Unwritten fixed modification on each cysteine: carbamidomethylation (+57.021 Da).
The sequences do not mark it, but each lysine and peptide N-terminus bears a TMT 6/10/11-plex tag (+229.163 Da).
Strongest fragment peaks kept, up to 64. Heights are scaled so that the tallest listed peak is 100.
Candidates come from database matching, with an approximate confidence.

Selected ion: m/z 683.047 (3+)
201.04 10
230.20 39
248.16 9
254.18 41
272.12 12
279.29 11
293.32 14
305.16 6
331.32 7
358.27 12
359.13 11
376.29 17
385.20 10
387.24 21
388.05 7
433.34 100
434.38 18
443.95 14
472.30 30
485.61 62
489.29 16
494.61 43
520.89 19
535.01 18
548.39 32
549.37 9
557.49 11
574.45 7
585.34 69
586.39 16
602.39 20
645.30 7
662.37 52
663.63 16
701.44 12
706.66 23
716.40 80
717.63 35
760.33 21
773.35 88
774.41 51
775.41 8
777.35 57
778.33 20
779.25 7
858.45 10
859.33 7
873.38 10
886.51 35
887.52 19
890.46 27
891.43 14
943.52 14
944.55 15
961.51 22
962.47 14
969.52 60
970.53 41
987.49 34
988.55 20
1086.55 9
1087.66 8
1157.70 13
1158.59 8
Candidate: QNLMGLTVALDNDGK
Certainty: high, 99%
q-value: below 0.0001
From protein: Sucrase-isomaltase, intestinal (Mgam2-ps, A0A571BDS5)
Residues: 1692-1706
Ion assignments: 376.29 is y1 | 433.34 is y2 | 548.39 is y3 | 662.37 is y4 | 777.35 is y5 | 890.46 is y6 | 961.51 is y7 | 358.27 is b1 | 472.30 is b2 | 585.34 is b3 | 293.32 is b3++ | 716.40 is b4 | 773.35 is b5 | 886.51 is b6 | 443.95 is b6++ | 987.49 is b7 | 494.61 is b7++ | 1086.55 is b8 | 1157.70 is b9 | 645.30 is y4-NH3 | 760.33 is y5-NH3 | 943.52 is y7-H2O | 969.52 is b7-H2O | 535.01 is b8-H2O++ | 434.38 is y2 isotope | 549.37 is y3 isotope | 586.39 is b3 isotope | 774.41 is b5 isotope | 778.33 is y5 isotope | 887.52 is b6 isotope | 891.43 is y6 isotope | 962.47 is y7 isotope | 970.53 is b7-H2O isotope | 988.55 is b7 isotope | 1158.59 is b9 isotope

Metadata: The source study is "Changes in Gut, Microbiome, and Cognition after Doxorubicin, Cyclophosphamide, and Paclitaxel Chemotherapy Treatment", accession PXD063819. The origin of the sample is Mus musculus. The enzyme used for digestion was trypsin. Source instrument: Orbitrap Eclipse. Fragments were measured at unit resolution, so match them within 0.5 m/z.